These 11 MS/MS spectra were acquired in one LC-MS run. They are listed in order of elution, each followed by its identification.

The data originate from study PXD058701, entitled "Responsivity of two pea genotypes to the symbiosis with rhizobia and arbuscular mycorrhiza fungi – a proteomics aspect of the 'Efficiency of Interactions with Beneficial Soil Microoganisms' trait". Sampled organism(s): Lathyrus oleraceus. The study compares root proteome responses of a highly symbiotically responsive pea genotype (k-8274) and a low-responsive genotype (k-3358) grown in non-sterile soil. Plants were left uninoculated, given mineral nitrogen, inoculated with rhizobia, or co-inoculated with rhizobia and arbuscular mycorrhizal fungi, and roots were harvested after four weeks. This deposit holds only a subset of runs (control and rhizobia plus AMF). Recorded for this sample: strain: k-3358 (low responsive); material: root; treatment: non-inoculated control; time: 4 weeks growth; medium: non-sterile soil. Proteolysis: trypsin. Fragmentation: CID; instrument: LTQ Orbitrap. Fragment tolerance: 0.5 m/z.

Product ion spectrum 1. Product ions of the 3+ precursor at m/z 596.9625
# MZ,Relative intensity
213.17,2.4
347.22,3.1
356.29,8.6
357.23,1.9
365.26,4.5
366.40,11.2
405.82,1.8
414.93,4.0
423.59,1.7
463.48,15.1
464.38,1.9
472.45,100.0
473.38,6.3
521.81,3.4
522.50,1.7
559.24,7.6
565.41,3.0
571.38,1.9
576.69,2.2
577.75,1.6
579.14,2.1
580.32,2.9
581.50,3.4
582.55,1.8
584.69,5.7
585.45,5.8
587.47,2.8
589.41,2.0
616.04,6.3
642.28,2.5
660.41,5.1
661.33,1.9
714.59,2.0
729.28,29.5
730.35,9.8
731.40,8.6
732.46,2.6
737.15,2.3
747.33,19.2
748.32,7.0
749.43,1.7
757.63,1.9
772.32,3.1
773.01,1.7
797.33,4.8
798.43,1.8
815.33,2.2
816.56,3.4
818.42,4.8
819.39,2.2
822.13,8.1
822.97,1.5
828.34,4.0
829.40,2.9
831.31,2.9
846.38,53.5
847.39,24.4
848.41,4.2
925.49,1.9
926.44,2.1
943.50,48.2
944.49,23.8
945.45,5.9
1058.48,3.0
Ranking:
1. RAESDTSVPDAANKAEK, probability 0.99
Labelled peaks: 347.22 y3, 366.40 y7++, 463.48 y9-H2O++ or b9-H2O++, 472.45 y9++ or b9++, 521.81 y10++, 559.24 b5, 589.41 y5, 616.04 y12++, 729.28 b7-H2O, 731.40 y7, 732.46 y7 isotope, 747.33 b7, 822.13 b16++, 846.38 b8 or y8, 943.50 y9 or b9, 1058.48 b10

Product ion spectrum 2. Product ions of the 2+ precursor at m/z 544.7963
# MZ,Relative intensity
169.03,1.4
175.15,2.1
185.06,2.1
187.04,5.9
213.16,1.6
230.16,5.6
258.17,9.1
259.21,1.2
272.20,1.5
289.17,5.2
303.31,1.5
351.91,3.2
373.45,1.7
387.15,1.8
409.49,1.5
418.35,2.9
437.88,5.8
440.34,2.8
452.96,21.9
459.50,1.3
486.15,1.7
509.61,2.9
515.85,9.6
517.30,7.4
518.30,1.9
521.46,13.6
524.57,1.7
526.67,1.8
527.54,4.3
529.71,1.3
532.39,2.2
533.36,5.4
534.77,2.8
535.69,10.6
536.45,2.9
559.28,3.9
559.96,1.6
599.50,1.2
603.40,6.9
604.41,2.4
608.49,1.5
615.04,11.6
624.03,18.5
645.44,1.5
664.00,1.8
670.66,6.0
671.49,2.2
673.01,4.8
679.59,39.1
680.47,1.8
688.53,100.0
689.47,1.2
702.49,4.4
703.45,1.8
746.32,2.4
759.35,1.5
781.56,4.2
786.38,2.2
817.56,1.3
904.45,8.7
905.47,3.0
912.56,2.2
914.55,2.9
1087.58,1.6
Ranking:
1. AISDVYHKR, probability 0.99
Labelled peaks: 175.15 y1, 185.06 b2, 351.91 y5++, 440.34 y3, 452.96 y7++, 509.61 y8++, 535.69 precursor-H2O++, 603.40 y4, 604.41 y4 isotope, 702.49 y5, 703.45 y5 isotope, 786.38 b7, 904.45 y7, 905.47 y7 isotope, 914.55 b8

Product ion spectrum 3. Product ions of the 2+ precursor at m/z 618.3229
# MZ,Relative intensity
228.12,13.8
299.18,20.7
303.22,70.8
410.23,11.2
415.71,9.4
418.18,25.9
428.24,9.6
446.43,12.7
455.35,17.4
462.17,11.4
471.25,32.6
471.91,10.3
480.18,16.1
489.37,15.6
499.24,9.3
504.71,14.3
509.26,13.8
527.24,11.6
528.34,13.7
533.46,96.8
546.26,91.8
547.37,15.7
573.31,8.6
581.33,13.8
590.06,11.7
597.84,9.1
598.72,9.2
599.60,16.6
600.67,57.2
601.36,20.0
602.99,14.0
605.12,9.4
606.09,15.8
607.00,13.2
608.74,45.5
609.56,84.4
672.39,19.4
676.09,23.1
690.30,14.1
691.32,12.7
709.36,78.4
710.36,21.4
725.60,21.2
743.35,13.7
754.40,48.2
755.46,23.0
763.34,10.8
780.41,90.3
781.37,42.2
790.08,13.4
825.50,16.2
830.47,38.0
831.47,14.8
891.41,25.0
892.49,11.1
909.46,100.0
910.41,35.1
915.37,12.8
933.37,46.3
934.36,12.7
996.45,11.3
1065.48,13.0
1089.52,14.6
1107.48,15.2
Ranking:
1. GLGVEAYGADRK, probability 0.99
Labelled peaks: 228.12 b3, 299.18 a4, 303.22 y2, 418.18 y3, 428.24 a5, 455.35 y8++, 471.25 y4-H2O, 489.37 y4, 499.24 a6, 509.26 b6-H2O, 527.24 b6, 528.34 y5-H2O, 533.46 y10++, 546.26 y5, 547.37 y5 isotope, 590.06 y11++, 609.56 precursor-H2O++, 672.39 b7-H2O, 690.30 b7, 709.36 y6, 710.36 y6 isotope, 763.34 y7-NH3, 780.41 y7, 781.37 y7 isotope, 891.41 y8-H2O, 892.49 y8-H2O isotope, 909.46 y8, 910.41 y8 isotope, 915.37 b10-H2O, 933.37 b10, 934.36 b10 isotope, 1065.48 y10, 1089.52 b11

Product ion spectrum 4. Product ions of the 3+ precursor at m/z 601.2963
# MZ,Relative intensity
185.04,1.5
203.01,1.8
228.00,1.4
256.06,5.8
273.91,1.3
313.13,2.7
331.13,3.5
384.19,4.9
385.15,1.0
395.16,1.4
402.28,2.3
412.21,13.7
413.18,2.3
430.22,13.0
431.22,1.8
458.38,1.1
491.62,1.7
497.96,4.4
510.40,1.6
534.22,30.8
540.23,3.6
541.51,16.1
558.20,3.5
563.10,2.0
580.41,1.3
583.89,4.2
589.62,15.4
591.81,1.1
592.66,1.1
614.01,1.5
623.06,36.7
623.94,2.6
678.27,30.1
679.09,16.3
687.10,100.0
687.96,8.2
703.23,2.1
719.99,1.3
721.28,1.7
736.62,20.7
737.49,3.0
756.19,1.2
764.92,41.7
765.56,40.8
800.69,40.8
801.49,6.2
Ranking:
1. DSAGVQYSPTLQAHAEK, probability 0.90
Labelled peaks: 256.06 b3-H2O, 313.13 b4-H2O, 331.13 b4, 402.28 a5, 412.21 b5-H2O, 413.18 b5-H2O isotope, 430.22 b5, 431.22 b5 isotope, 497.96 y9++, 534.22 y15+++, 540.23 b6-H2O, 541.51 y10++, 558.20 b6, 623.06 y11++, 687.10 y12++, 703.23 b7-H2O, 736.62 y13++, 764.92 y14++, 800.69 y15++

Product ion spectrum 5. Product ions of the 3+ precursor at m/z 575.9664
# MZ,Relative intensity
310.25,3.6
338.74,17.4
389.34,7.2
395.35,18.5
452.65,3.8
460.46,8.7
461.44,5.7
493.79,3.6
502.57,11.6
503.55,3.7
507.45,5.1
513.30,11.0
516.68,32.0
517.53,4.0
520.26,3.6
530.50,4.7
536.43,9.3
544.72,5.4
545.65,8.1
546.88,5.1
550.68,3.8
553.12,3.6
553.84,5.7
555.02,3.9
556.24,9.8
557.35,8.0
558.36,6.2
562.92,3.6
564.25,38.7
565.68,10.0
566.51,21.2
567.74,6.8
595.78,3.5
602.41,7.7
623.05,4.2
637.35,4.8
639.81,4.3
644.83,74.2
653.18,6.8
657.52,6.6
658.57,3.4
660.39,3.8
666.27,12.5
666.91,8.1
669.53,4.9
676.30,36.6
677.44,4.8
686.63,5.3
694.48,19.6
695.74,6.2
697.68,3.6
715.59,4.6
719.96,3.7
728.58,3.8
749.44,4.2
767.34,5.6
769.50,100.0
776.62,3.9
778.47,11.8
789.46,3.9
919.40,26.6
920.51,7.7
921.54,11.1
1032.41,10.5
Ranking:
1. AVFNKEDDIGTFTIR, probability 0.99
Labelled peaks: 389.34 y3, 395.35 y7-H2O++, 460.46 b8++, 516.68 b9++, 536.43 y4, 545.65 b10++, 595.78 b11++, 637.35 y5, 669.53 b12++, 694.48 y6, 719.96 b13++, 769.50 y13-H2O++, 778.47 y13++, 919.40 b8, 920.51 b8 isotope, 1032.41 b9

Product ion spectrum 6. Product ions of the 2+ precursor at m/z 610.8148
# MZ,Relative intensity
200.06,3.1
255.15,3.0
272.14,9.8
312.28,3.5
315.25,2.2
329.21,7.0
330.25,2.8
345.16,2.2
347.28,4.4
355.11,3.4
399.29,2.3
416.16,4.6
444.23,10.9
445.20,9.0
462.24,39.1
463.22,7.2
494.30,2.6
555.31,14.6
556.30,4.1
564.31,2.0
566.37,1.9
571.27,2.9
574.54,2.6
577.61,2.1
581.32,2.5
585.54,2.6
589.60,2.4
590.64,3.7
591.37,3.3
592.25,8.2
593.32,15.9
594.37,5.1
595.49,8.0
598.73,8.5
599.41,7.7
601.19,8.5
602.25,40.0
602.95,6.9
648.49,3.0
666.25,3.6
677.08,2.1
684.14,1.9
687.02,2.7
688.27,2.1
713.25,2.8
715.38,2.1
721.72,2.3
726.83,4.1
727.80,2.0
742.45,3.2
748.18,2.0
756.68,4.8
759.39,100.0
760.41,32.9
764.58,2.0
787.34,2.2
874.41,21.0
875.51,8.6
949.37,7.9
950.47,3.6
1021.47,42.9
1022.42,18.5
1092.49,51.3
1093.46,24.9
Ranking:
1. KAFDFGPWPR, probability 0.99
Labelled peaks: 200.06 b2, 255.15 y2-NH3, 272.14 y2, 329.21 b3-H2O, 347.28 b3, 444.23 b4-H2O, 462.24 b4, 463.22 b4 isotope, 555.31 y4, 556.30 y4 isotope, 581.32 a5, 591.37 b5-H2O, 592.25 b5-NH3, 666.25 b6, 742.45 y6-NH3, 759.39 y6, 760.41 y6 isotope, 874.41 y7, 875.51 y7 isotope, 949.37 b8, 950.47 b8 isotope, 1021.47 y8, 1022.42 y8 isotope, 1092.49 y9, 1093.46 y9 isotope

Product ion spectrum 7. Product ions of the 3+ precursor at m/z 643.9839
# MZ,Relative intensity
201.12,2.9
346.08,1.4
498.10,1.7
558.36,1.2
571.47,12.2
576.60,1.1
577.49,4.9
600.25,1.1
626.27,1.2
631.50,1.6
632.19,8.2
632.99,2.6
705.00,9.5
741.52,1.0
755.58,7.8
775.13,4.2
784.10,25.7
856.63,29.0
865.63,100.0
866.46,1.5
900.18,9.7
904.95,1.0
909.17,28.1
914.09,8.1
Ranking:
1. ISYGTGSISGFFSQDHVK, probability 0.99
Labelled peaks: 201.12 b2, 571.47 y16-H2O+++, 577.49 y16+++, 705.00 y13++, 755.58 y14++, 784.10 y15++, 856.63 y16-H2O++, 865.63 y16++, 900.18 y17-H2O++, 909.17 y17++

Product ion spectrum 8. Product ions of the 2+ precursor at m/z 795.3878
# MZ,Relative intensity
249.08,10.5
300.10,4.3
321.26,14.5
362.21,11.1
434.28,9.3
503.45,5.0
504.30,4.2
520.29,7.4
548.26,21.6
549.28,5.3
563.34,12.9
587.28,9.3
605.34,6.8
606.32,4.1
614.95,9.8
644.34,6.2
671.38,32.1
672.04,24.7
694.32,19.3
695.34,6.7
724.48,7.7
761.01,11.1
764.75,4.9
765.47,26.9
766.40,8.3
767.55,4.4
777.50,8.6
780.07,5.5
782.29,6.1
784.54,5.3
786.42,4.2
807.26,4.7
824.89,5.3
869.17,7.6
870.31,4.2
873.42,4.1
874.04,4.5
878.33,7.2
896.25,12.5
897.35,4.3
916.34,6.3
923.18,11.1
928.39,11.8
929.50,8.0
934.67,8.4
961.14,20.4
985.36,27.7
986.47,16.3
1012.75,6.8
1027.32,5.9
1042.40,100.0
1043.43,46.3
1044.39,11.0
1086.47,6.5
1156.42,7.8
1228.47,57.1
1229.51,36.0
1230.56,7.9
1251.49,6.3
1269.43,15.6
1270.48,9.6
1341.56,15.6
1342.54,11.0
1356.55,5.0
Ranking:
1. TFLWGGYAMEISSK, probability 0.99
Labelled peaks: 249.08 b2, 321.26 y3, 362.21 b3, 434.28 y4, 520.29 a4, 548.26 b4, 549.28 b4 isotope, 563.34 y5, 587.28 b5-H2O, 605.34 b5, 614.95 y11++, 644.34 b6-H2O, 671.38 y12++, 694.32 y6, 695.34 y6 isotope, 765.47 y7, 766.40 y7 isotope, 786.42 precursor-H2O++, 807.26 b7-H2O, 878.33 b8-H2O, 896.25 b8, 897.35 b8 isotope, 928.39 y8, 929.50 y8 isotope, 985.36 y9, 986.47 y9 isotope, 1027.32 b9, 1042.40 y10, 1043.43 y10 isotope, 1156.42 b10, 1228.47 y11, 1229.51 y11 isotope, 1251.49 b11-H2O, 1269.43 b11, 1270.48 b11 isotope, 1341.56 y12, 1342.54 y12 isotope, 1356.55 b12

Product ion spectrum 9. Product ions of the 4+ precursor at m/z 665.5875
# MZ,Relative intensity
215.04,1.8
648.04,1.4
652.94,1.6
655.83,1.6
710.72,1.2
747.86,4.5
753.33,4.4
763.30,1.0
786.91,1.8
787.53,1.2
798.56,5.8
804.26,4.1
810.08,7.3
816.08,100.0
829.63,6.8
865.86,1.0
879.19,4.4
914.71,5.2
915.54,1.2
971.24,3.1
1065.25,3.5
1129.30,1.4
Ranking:
1. TISTQGMLAVYNALSEDGKKEFEK, probability 0.90
Labelled peaks: 747.86 y13++, 753.33 y20+++, 816.08 y22+++, 829.63 y14++, 879.19 y15++, 914.71 y16++, 971.24 y17++, 1065.25 y19++

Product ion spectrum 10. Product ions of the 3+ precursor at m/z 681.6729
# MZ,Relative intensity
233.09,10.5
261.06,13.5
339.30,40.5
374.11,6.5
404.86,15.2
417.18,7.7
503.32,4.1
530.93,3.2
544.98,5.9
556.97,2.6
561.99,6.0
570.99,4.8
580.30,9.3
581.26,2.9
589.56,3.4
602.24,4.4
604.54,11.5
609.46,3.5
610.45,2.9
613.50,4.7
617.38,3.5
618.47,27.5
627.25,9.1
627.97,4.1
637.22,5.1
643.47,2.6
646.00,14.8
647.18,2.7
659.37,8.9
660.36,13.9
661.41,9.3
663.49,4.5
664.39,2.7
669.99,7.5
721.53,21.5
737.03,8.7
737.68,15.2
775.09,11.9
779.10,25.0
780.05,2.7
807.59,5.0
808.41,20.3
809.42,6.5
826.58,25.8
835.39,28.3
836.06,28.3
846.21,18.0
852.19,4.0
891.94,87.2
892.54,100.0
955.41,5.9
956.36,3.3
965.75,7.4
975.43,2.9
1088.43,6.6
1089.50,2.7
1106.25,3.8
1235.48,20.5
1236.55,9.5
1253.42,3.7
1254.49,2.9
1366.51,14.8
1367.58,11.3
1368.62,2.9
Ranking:
1. LFLLDYHDAFMPYLER, probability 0.99
Labelled peaks: 233.09 a2, 261.06 b2, 339.30 y5++, 374.11 b3, 404.86 y6++, 417.18 y3, 544.98 b9++, 580.30 y4, 581.26 y4 isotope, 602.24 b5, 618.47 b10++, 659.37 y5-H2O, 660.36 y5-NH3, 721.53 y11++, 779.10 y12++, 808.41 y6, 809.42 y6 isotope, 826.58 y13-H2O++, 835.39 y13++, 891.94 y14++, 955.41 y7, 956.36 y7 isotope, 1088.43 b9, 1089.50 b9 isotope, 1235.48 b10, 1236.55 b10 isotope, 1366.51 b11, 1367.58 b11 isotope

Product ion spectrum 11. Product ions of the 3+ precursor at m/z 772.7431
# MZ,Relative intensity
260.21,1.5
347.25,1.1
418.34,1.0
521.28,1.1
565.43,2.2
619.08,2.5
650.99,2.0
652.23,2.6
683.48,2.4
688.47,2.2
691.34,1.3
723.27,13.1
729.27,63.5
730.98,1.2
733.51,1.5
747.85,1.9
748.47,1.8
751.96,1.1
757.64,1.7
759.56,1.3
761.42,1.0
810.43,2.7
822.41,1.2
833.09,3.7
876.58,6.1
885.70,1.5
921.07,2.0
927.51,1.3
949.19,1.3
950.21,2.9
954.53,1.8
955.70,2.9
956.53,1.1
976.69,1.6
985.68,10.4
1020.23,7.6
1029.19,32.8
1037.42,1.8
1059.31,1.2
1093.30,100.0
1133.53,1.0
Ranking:
1. AKPAVEDVNQLAEEGLSFASKI, probability 0.99
Labelled peaks: 565.43 y5, 619.08 b12++, 652.23 y6, 723.27 b21-H2O+++, 729.27 b21+++, 810.43 b8, 833.09 b16++, 876.58 b17++, 950.21 b18++, 985.68 b19++, 1020.23 b20-H2O++, 1029.19 b20++, 1093.30 b21++